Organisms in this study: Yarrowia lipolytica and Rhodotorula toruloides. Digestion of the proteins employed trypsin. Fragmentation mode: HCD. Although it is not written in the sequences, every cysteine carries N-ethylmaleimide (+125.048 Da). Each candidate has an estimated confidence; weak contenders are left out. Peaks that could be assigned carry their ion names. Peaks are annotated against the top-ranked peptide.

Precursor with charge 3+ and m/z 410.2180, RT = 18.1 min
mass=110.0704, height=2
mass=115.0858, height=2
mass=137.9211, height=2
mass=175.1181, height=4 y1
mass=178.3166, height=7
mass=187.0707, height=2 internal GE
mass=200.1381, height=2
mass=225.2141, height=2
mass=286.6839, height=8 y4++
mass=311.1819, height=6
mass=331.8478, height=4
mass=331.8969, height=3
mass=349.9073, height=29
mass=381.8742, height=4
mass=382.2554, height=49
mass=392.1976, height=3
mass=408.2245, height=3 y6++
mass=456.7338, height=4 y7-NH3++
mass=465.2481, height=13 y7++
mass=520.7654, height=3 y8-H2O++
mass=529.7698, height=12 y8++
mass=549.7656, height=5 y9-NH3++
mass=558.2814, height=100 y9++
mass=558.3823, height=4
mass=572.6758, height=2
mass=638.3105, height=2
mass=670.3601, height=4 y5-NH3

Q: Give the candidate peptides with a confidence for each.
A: LGENQDLQRR, probability 99%

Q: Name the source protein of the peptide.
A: Cytochrome P450, family 51 (Rt10032_c20g6355, A0A511KPN9, Rhodotorula toruloides), residues 312 to 321 (shared; other genes: 2).

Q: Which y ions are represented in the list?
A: y1, y4, y6, y7, y8 and y9.

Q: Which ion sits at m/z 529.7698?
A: m/z 529.7698 is due to y8++, that is, the last 8 residues (ENQDLQRR), charge 2+.